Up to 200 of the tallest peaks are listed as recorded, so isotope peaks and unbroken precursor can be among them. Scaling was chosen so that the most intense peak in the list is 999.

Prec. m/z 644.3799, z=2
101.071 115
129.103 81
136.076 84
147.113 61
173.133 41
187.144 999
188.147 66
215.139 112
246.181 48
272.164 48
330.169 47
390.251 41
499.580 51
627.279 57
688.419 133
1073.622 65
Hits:
- TIGSQITEVIVK, 90%
Formula: C57H102N14O19
Calculated monoisotopic mass: 1286.7446 Da
Share of listed intensity explained: 84%
Backbone bonds with an ion: 5 of 11
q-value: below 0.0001
Protein match: Oligopeptide transport ATP-binding protein AmiE (amiE, P0A2U8)
Position in protein: 113-124
Species: Streptococcus pneumoniae
Annotated peaks: imm(Q) at 101.07, y1-H2O at 129.10, y1 at 147.11, a2 at 187.14, a2 isotope at 188.15, b2 at 215.14, y2 at 246.18, b3 at 272.16, y6 at 688.42, y10 at 1073.62

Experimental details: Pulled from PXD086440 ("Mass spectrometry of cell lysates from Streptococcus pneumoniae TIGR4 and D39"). The study's record names Streptococcus pneumoniae TIGR4 and Streptococcus pneumoniae D39. Sample conditions: strain: D39; genotype: wild type; material: cell lysate; extract: size-exclusion fractions 4-5, >10 kDa, SDS-PAGE band. Peptides were produced with trypsin as the protease. Measurements were performed with Q Exactive HF as the instrument.